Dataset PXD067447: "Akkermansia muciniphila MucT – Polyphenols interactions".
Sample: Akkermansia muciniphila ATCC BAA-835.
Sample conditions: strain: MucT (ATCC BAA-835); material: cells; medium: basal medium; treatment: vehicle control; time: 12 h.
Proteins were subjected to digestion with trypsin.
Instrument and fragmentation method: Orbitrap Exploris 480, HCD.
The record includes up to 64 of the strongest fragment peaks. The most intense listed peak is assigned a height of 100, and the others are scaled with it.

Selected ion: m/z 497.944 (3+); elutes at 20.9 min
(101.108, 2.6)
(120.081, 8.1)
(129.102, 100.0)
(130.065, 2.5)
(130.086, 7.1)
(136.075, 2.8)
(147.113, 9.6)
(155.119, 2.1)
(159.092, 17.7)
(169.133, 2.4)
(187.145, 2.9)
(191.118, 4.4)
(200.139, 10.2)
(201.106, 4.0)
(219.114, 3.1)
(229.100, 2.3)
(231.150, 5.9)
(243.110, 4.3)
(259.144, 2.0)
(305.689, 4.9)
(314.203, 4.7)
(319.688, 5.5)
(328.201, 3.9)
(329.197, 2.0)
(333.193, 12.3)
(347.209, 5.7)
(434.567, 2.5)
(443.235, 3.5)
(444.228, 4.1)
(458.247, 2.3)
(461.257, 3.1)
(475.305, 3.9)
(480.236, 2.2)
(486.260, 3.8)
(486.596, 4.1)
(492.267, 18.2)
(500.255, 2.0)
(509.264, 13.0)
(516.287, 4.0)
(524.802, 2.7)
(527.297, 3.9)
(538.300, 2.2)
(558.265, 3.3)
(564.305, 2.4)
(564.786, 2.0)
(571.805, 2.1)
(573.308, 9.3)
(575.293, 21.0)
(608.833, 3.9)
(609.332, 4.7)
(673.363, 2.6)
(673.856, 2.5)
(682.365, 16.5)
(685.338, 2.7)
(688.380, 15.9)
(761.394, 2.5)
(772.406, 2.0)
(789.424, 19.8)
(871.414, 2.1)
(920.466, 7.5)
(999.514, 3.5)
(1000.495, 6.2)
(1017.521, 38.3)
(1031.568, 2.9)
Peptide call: KFAKPMTLNQWK
Chance of being right: 99%
Chemical formula: C70H110N18O16S
Calculated monoisotopic mass: 1490.8068 Da
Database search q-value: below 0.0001
From protein: PDZ domain-containing protein (Amuc_2107, B2UPN8)
Protein positions: 331-342
Order not shown by the fragments: none
Explained peaks: y1+ = 147.113, y2+ = 333.193, y3+ = 461.257, y4+ = 575.293, y5+ = 688.380, y6+ = 789.424, y7+ = 920.466, y8+ = 1017.521, y8++ = 509.264, y9++ = 573.308, y10++ = 608.833, y11++ = 682.365, b3+ = 347.209, b4+ = 475.305, b9+ = 1031.568, b9++ = 516.287, b11++ = 673.363, y1-H2O+ = 129.102, y1-NH3+ = 130.086, y3-NH3+ = 444.228, y4-NH3+ = 558.265, y6-NH3+ = 772.406, y8-H2O+ = 999.514, y8-NH3+ = 1000.495, y8-H2O++ = 500.255, y9-H2O++ = 564.305, y11-NH3++ = 673.856, b2-NH3+ = 259.144, b3-H2O+ = 329.197, b10-NH3++ = 571.805, a1+ = 101.108, prec-NH3+++ = 492.267, internal FA-CO = 191.118, internal AK = 200.139, internal PM-CO = 201.106, internal FA = 219.114, internal PM = 229.100, internal NQ = 243.110, internal PMTL = 443.235, internal KPMT = 458.247, internal PMTLNQ = 685.338, imm F = 120.081, imm W = 159.092, y10++ isotope = 609.332